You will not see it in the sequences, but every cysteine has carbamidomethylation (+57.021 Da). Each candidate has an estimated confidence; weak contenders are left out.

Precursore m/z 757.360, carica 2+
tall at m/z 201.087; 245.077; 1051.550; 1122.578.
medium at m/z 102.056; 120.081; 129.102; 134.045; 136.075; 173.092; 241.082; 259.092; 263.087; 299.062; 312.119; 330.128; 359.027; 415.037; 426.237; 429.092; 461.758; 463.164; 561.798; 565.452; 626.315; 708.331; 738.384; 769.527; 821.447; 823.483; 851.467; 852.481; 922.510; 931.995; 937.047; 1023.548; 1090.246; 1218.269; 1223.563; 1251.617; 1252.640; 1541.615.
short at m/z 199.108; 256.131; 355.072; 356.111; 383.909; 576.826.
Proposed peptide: RPLNEQIAEAEED
Confidence: 0.99
PTMs: none | Molecular formula: C62H100N18O26 | Share of listed intensity explained: 68% | Source protein: Secretogranin-3 (SCG3, Q8WXD2) | Protein's organism: Homo sapiens | Residues whose order the peaks leave open: R1-Q6
Fragment ions: 102.056 is immonium E, 134.045 is y(1), 173.092 is int. AE-28, 201.087 is int. AE, 241.082 is int. EE-18, 245.077 is y(2)-18, 259.092 is int. EE, 263.087 is y(2), 312.119 is int. EAE-18, 330.128 is int. EAE, 426.237 is b(7)^2+, 461.758 is b(8)^2+, 463.164 is y(4), 561.798 is b(10)^2+, 626.315 is b(11)^2+, 738.384 is b(6), 851.467 is b(7), 922.510 is b(8), 1023.548 is a(9), 1051.550 is b(9), 1122.578 is b(10), 1251.617 is b(11)

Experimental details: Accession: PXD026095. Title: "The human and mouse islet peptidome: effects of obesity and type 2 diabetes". Organisms in this study: Homo sapiens and Mus musculus. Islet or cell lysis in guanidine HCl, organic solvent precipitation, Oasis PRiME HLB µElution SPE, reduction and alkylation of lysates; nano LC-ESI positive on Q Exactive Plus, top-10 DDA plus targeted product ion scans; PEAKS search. Sample preparation did not include digestion with a protease.